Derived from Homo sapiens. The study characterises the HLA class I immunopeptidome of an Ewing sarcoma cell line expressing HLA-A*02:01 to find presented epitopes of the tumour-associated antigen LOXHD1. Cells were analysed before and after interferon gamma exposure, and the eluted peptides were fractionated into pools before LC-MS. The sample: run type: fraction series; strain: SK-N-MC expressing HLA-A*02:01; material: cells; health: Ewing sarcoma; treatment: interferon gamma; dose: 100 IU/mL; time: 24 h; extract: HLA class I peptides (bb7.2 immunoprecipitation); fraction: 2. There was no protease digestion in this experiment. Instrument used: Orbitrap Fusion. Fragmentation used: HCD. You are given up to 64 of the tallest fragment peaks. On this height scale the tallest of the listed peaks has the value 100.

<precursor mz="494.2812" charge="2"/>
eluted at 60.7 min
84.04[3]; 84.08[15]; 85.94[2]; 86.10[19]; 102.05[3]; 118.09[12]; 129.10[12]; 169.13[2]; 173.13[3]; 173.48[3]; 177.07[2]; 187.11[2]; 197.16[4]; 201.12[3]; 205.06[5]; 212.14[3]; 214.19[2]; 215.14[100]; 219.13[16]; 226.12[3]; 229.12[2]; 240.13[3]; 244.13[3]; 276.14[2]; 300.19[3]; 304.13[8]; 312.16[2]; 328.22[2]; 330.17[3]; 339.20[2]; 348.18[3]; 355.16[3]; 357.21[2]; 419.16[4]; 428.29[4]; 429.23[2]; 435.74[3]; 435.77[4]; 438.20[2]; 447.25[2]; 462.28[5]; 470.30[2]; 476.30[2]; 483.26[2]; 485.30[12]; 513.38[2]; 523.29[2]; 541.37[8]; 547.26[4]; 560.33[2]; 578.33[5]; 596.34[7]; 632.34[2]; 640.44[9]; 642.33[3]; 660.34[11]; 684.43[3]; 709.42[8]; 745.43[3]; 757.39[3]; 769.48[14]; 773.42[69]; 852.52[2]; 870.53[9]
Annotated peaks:
118.09 → y1 +V
215.14 → y2 +P
328.22 → y3 +I
684.43 → y6 +DKI
205.06 → b2 +M(ox)G
304.13 → b3 +V
419.16 → b4 +D
547.26 → b5 +K
660.34 → b6 +I
773.42 → b7 +I
435.74 → b8 2+ +P
240.13 → b3-CH4SO
355.16 → b4-CH4SO
483.26 → b5-CH4SO
596.34 → b6-CH4SO
642.33 → b6-H2O
709.42 → b7-CH4SO
177.07 → a2
276.14 → a3
632.34 → a6
745.43 → a7
462.28 → precursor-CH4SO 2+
244.13 → internal DK
357.21 → internal DKI
470.30 → internal DKII
84.08 → immonium K-NH3
86.10 → immonium L/I
Best candidate: M(ox)GVDKIIPV
How sure: very high
Other candidates: none
Theoretical neutral mass: 986.5471 Da; Error: +0.8 ppm; Explained intensity: 66%; Backbone bonds with an ion: 7 of 8; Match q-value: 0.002; Measured neutral mass: 986.548 Da
Likely co-fragmented peptide: KISVIVETV (2+), giving y2 219.13, y3 348.18, b4 428.29, y4 447.25, b5 541.37, y5 560.33, b6 640.44, b7 769.48, b8 870.53